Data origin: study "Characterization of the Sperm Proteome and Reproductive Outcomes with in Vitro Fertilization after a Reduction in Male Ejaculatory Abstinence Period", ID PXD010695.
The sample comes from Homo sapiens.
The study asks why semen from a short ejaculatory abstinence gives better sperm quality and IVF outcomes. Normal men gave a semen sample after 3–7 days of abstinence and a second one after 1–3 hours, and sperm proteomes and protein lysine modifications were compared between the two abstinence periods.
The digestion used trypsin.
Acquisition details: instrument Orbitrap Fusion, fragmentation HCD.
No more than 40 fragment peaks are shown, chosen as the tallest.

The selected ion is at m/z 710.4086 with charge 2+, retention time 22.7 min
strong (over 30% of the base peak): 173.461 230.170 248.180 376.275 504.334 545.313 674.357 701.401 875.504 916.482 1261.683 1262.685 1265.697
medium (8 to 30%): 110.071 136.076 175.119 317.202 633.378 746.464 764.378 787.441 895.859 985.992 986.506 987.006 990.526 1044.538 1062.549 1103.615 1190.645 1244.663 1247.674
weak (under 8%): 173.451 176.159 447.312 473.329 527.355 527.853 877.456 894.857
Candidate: [TMT6plex]-SLDELEQK[TMT6plex]
Est. probability: 99%
Mods: a TMT 6/10/11-plex tag on the N-terminus and a TMT 6/10/11-plex tag on K8; Organism: Homo sapiens
Assigned peaks: intact tag 230.170; b1 317.202; y1 376.275; y2 504.334; b3 545.313; y3 633.378; b4 674.357; precursor-H2O(2+) 701.401; y4 746.464; b5 787.441; y5 875.504; b6 916.482; y6 990.526; b7 1044.538; y7 1103.615